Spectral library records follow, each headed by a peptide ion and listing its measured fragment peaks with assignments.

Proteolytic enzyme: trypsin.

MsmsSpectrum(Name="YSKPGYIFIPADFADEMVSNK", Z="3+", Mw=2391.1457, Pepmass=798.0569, peaks=[(120.081,53,"immonium F"),(129.102,35,"y1-H2O"),(136.075,13,"immonium Y"),(141.102,13),(147.112,8,"y1"),(159.105,22),(175.113,6),(187.105,20),(233.156,8),(261.151,11),(284.126,27,"int(PAD)"),(286.140,10),(318.145,10,"int(PGY)"),(348.188,18,"y3"),(403.214,6),(431.228,8,"int(PGYI)"),(447.245,11),(484.201,5),(502.232,5,"int(PADFA)"),(505.285,13),(511.321,5),(524.249,6),(578.300,28,"y5"),(604.282,6),(617.253,7,"int(PADFAD)"),(623.314,5),(653.298,5,"y12-H2O 2+"),(679.345,5),(689.334,12,"y6-H2O"),(691.387,9),(696.337,13,"b6"),(707.339,21,"y6"),(717.331,6),(727.403,14),(735.337,8),(746.296,8),(752.353,13),(781.423,5,"a7"),(791.413,6,"b7-H2O"),(809.420,29,"b7"),(819.483,10),(822.363,22,"y7"),(843.406,8,"b15 2+"),(853.405,24),(877.331,9),(893.404,26,"y8"),(899.439,5),(928.497,7,"a8"),(938.477,14,"b8-H2O"),(956.487,47,"b8"),(966.487,8),(976.406,7),(1023.511,50),(1040.481,18,"y9"),(1051.565,8,"b9-H2O"),(1069.570,21,"b9"),(1122.579,14),(1155.502,28,"y10"),(1226.538,20,"y11"),(1238.618,8),(1295.631,23),(1305.591,6,"y12-H2O"),(1323.588,100,"y12"),(1408.703,7)])
Estimated confidence: confident